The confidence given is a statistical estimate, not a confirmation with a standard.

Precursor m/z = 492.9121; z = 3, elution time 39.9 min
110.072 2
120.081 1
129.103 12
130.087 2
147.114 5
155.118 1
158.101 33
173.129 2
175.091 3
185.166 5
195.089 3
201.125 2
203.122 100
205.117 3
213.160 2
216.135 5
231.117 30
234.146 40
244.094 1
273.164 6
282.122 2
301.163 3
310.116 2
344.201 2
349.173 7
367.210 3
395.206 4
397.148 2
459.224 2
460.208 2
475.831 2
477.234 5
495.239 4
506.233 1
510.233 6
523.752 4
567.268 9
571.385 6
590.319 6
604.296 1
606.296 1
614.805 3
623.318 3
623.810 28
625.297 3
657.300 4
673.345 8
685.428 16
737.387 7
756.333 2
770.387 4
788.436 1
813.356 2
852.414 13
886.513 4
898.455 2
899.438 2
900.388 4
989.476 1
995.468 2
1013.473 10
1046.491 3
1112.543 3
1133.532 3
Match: MVLSGHN(deam)FLQDSK
Estimated confidence: secure
Modified residues: deamidation on N7
Precursor error: +4.5 ppm
Cleavages seen: 12 of 12
Source protein: Nuclear factor of activated T-cells, cytoplasmic 1 (NFATC1, O95644)
Position in protein: 614-626
Neutral mass: 1475.714 Da
Fragment annotation:
110.07  immonium H
120.08  immonium F
129.10  y(1)-18
130.09  y(1)-17
147.11  y(1)
173.13  int(LS-28)
175.09  y(3)(2+)
185.17  int(VL-28)
195.09  int(GH)
201.13  int(LS)
203.12  a(2)
213.16  int(VL)
216.14  y(2)-18
231.12  b(2)
234.15  y(2)
244.09  int(QD)
282.12  int(SGH)
310.12  int(GHN(deam))
344.20  b(3)
349.17  y(3)
395.21  int(LSGH)
397.15  int(SGHN(deam))
459.22  y(4)-18
460.21  y(4)-17
477.23  y(4)
495.24  y(8)(2+)
523.75  y(9)(2+)
567.27  y(10)(2+)
590.32  y(5)
614.81  y(11)-18(2+)
623.81  y(11)(2+)
657.30  b(12)-17(2+)
673.35  y(12)(2+)
737.39  y(6)
852.41  y(7)
989.48  y(8)
1046.49  y(9)
1133.53  y(10)

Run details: Sampled organism(s): Homo sapiens. The sample was digested using trypsin. Peptides were fragmented with HCD.